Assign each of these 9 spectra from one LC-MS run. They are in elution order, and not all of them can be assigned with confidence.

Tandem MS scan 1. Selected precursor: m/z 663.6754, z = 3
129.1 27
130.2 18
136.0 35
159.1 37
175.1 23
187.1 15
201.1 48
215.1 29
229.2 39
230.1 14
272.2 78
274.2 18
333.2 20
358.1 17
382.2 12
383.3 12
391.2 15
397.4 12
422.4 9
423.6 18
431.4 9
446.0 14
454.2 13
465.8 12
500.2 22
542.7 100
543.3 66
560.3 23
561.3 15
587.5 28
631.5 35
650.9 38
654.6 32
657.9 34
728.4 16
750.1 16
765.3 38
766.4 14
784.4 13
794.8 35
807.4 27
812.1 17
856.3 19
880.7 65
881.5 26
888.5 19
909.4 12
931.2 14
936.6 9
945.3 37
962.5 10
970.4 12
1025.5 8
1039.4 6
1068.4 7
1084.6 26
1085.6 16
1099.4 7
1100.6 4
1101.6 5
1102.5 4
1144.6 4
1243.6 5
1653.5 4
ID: no confident match

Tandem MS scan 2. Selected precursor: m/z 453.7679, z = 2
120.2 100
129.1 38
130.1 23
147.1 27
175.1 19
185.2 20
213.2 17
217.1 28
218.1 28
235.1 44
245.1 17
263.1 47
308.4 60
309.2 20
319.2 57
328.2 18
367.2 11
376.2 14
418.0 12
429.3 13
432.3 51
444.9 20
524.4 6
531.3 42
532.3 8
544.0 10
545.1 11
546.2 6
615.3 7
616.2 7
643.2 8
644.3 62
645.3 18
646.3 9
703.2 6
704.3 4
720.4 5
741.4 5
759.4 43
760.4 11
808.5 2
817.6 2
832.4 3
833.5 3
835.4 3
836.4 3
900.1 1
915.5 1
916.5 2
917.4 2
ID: FDLVITAK (almost certain)
Precursor mass error: -1.1 ppm | Stretches of unproven order: none
Explained peaks: 147.1 (y(1)) | 218.1 (y(2)) | 319.2 (y(3)) | 432.3 (y(4)) | 217.1 (y(4)²⁺) | 531.3 (y(5)) | 644.3 (y(6)) | 759.4 (y(7)) | 263.1 (b(2)) | 376.2 (b(3)) | 129.1 (y(1)-H2O) | 741.4 (y(7)-H2O) | 245.1 (b(2)-H2O) | 235.1 (a(2)) | 444.9 (p-H2O²⁺) | 532.3 (y(5) iso1) | 645.3 (y(6) iso1)

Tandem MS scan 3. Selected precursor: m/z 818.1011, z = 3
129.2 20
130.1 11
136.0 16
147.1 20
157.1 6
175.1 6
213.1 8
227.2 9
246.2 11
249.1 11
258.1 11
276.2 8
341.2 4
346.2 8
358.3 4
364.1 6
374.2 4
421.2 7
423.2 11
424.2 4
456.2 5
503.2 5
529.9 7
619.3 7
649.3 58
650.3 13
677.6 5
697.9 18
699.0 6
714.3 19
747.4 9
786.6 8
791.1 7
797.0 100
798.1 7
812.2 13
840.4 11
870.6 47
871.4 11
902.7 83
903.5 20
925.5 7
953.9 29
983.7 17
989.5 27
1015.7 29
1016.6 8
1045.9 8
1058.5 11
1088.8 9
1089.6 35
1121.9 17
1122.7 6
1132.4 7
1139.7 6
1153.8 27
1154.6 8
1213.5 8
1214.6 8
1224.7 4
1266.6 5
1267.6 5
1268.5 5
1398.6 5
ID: RKPTM[Oxidation]LVTDLTLRFDPEFEK (highly likely)
Precursor mass error: -0.7 ppm | Stretches of unproven order: R1-D9, L10-R13, F14-D15, P16-E17
Explained peaks: 147.1 (y(1)) | 276.2 (y(2)) | 423.2 (y(3)) | 649.3 (y(5)) | 456.2 (y(7)²⁺) | 697.9 (y(11)²⁺) | 1058.5 (b(9)) | 529.9 (b(9)²⁺) | 902.7 (b(15)²⁺) | 1015.7 (b(17)²⁺) | 1089.6 (b(18)²⁺) | 1153.8 (b(19)²⁺) | 258.1 (y(2)-H2O) | 797.0 (y(13)-H2O²⁺) | 1139.7 (y(19)-H2O²⁺) | 364.1 (b(3)-H2O) | 925.5 (b(8)-H2O) | 129.2 (a(1) or y(1)-H2O) | 812.2 (p-H2O³⁺) | 424.2 (y(3) iso1) | 650.3 (y(5) iso1)

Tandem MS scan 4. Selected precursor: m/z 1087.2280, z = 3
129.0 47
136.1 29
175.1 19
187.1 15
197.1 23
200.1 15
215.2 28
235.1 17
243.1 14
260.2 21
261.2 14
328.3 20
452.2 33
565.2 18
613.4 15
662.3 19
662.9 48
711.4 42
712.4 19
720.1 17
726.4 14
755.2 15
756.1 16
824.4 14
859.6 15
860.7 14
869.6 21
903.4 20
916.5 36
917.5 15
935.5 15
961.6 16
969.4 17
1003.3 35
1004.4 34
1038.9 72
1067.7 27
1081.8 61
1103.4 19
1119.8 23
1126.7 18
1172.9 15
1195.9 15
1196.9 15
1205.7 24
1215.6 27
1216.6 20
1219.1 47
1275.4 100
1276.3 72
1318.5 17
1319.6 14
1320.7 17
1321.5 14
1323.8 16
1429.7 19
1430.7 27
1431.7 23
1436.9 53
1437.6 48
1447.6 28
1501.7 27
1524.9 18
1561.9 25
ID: GRPITMFIPSDVDNYDDIRTELPPEKLK (highly likely)
Precursor mass error: +0.8 ppm | From protein: Echinoderm microtubule-associated protein-like 4 (Eml4, Q3UMY5) | Stretches of unproven order: G1-I8, P9-D11, V12-D13, N14-D16, I18-R19, T20-E21, P23-E25
Explained peaks: 260.2 (y(2)) | 711.4 (y(6)) | 824.4 (y(7)) | 720.1 (y(12)²⁺) | 1172.9 (y(20)²⁺) | 916.5 (b(8)) | 1215.6 (b(11)) | 1429.7 (b(13)) | 969.4 (b(17)²⁺) | 1103.4 (b(19)²⁺) | 1219.1 (b(21)²⁺) | 1275.4 (b(22)²⁺) | 1436.9 (b(25)²⁺) | 1038.9 (b(27)³⁺) | 129.0 (y(1)-H2O) | 243.1 (y(2)-NH3) | 935.5 (y(8)-H2O) | 197.1 (b(2)-NH3) | 1323.8 (y(11) or b(23)²⁺) | 136.1 (imm. Y) | 712.4 (y(6) iso1) | 917.5 (b(8) iso1) | 1216.6 (b(11) iso1)

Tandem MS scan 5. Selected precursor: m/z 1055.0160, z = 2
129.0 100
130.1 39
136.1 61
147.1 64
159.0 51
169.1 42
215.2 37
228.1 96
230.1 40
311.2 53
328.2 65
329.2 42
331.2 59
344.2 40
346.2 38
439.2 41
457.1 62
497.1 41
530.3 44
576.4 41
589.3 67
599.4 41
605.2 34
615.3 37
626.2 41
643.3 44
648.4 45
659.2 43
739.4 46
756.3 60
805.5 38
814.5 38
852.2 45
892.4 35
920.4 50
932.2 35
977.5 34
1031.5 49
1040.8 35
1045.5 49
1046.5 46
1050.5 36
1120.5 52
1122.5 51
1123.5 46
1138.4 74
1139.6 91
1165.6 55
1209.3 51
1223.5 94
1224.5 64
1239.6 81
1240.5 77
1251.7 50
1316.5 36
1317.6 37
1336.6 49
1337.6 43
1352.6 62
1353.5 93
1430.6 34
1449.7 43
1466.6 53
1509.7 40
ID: none found

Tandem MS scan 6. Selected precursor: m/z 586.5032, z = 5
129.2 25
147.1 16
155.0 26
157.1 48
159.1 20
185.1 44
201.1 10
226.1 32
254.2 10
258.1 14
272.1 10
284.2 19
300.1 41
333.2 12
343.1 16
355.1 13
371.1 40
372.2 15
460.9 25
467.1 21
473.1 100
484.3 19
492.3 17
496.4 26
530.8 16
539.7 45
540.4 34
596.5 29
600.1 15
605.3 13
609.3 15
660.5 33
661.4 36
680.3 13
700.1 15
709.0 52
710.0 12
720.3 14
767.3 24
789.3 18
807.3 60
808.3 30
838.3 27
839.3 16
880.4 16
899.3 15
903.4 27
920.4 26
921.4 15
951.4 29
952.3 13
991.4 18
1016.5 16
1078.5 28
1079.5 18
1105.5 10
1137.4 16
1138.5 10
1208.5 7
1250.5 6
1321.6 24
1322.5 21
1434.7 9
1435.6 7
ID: no reliable match

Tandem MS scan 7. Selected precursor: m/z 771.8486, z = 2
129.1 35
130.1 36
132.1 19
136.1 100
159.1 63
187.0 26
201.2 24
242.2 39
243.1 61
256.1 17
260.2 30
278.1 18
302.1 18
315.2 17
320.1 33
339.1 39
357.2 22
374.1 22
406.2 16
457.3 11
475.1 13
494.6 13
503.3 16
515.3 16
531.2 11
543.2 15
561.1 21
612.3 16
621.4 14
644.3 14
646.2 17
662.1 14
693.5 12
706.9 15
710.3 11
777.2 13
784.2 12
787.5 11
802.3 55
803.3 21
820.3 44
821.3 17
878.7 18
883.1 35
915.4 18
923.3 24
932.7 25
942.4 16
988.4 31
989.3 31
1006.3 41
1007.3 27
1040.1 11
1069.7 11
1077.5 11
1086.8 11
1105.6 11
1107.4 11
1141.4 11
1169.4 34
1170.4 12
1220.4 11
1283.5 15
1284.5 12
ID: not identified

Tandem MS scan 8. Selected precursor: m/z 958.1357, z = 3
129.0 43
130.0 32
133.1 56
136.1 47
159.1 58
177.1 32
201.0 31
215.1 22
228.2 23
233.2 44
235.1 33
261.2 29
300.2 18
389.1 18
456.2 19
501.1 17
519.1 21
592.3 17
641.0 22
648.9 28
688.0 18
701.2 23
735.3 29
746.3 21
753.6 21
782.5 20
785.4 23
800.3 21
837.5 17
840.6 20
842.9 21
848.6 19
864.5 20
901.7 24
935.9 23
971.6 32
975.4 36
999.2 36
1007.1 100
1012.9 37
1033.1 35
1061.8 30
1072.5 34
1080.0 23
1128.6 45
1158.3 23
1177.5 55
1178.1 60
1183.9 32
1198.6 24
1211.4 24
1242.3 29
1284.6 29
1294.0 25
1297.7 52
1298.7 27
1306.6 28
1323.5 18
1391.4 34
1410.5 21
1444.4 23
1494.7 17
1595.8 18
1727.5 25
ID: LFEEPEDPSNRSFFSEIISSISDVK (highly likely)
Precursor mass error: +1.3 ppm | From protein: Serine/threonine-protein phosphatase 2A 55 kDa regulatory subunit B alpha isoform (Ppp2r2a, Q6P1F6) | Stretches of unproven order: L1-F2, P5-D7, P8-N10, R11-S12, F13-I17, S19-K25
Explained peaks: 735.3 (y(7)) | 1007.1 (y(18)²⁺) | 1178.1 (y(21)²⁺) | 785.4 (y(21)³⁺) | 1242.3 (y(22)²⁺) | 1306.6 (y(23)²⁺) | 261.2 (b(2)) | 519.1 (b(4)) | 1158.3 (b(10)) | 701.2 (b(12)²⁺) | 1012.9 (b(17)²⁺) | 129.0 (y(1)-H2O) | 228.2 (y(2)-H2O) | 501.1 (b(4)-H2O) | 233.2 (a(2)) | 848.6 (b(14)²⁺ or y(8))

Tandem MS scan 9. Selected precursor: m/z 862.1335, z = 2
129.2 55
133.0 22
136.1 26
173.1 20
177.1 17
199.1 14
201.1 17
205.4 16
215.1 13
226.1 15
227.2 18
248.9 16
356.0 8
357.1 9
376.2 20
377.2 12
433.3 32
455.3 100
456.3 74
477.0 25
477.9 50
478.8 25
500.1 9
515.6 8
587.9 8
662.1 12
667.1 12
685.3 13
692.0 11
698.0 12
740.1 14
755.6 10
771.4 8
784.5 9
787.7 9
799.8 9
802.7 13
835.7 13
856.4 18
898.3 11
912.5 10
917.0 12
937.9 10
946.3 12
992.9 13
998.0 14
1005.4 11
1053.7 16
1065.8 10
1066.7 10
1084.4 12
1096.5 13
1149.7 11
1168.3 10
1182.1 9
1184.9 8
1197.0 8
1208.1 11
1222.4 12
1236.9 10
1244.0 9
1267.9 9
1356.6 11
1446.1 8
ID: no peptide assigned

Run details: The proteins were cleaved with trypsin. Instrument: Orbitrap Fusion; fragmentation: HCD. Fragments were measured at unit resolution, so match them within 0.5 m/z.